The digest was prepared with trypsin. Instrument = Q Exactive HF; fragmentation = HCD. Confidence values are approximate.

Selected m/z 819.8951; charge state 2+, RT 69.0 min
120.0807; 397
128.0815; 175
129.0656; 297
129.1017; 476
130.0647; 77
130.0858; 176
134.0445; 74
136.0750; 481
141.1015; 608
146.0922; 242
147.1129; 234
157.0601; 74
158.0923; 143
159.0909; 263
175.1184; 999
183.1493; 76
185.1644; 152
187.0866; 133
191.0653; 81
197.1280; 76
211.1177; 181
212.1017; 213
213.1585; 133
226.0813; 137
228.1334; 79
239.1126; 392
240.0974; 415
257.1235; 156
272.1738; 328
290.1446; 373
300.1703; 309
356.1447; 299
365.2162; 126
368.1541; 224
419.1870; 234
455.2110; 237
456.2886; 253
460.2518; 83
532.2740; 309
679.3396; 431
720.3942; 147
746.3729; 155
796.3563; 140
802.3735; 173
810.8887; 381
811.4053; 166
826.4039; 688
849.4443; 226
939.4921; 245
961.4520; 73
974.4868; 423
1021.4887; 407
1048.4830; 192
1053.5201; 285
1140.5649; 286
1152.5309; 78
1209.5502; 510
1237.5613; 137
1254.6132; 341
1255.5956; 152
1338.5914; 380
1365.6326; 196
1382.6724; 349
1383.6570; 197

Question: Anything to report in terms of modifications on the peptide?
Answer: The answer is no.

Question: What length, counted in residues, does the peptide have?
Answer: A total of 13 residues.

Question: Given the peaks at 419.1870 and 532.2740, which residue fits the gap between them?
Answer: Taking the difference yields 113.0870, in agreement with leucine or isoleucine (L/I), residue mass 113.0841.

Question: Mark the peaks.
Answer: 175.12 [y1+] | 290.14 [y2+] | 419.19 [y3+] | 532.27 [y4+] | 679.34 [y5+] | 826.40 [y6+] | 939.49 [y7+] | 1140.56 [y9+] | 1254.61 [y10+] | 1382.67 [y11+] | 257.12 [b2+] | 158.09 [y1-NH3+] | 1365.63 [y11-NH3+] | 239.11 [b2-H2O+] | 240.10 [b2-NH3+] | 368.15 [b3-NH3+] | 796.36 [b7-NH3+] | 810.89 [precursor-H2O++] | 228.13 [int. NI] | 120.08 [immonium F]

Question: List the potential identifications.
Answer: QQQNSNIFFLEDR
ID confidence: 0.99
Close rivals: -